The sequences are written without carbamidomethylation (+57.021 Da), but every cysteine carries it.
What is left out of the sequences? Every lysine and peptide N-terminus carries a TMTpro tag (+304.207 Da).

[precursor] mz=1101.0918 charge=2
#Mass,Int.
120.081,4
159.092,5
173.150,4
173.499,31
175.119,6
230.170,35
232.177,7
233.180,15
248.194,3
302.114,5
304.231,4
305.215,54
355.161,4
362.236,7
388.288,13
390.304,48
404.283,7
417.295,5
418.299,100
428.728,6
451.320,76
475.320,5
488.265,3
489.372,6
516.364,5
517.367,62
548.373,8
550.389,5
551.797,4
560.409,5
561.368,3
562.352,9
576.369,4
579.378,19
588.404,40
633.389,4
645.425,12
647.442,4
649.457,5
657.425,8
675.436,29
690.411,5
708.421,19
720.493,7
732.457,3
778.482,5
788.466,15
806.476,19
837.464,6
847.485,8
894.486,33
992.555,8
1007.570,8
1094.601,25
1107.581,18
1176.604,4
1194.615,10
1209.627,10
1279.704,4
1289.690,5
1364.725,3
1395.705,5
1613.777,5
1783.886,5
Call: IVASMWDSLGEEQK
Confidence in the match: near certain, 99%
Calculated monoisotopic mass: 2200.1695 Da; Precursor mass error: -0.2 ppm; Cleavages seen: 13 of 13; Observed mass: 2200.169 Da
Fragment ions: 451.32 -> y1; 579.38 -> y2; 708.42 -> y3; 837.46 -> y4; 894.49 -> y5; 1007.57 -> y6; 1094.60 -> y7; 1209.63 -> y8; 1395.71 -> y9; 1613.78 -> y11; 1783.89 -> y13; 418.30 -> b1; 517.37 -> b2; 588.40 -> b3; 675.44 -> b4; 806.48 -> b5; 992.56 -> b6; 1107.58 -> b7; 1194.62 -> b8; 1364.73 -> b10; 561.37 -> y2-H2O; 562.35 -> y2-NH3; 690.41 -> y3-H2O; 657.43 -> b4-H2O; 788.47 -> b5-H2O; 1176.60 -> b8-H2O; 1289.69 -> b9-H2O; 390.30 -> a1; 489.37 -> a2; 560.41 -> a3; 647.44 -> a4; 778.48 -> a5; 302.11 -> internal WD; 159.09 -> imm. W; 305.22 -> intact tag

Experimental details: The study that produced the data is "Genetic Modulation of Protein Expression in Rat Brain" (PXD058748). The sample is from Rattus norvegicus. Protein cleavage by trypsin. Which instrument and fragmentation? Orbitrap Fusion and HCD.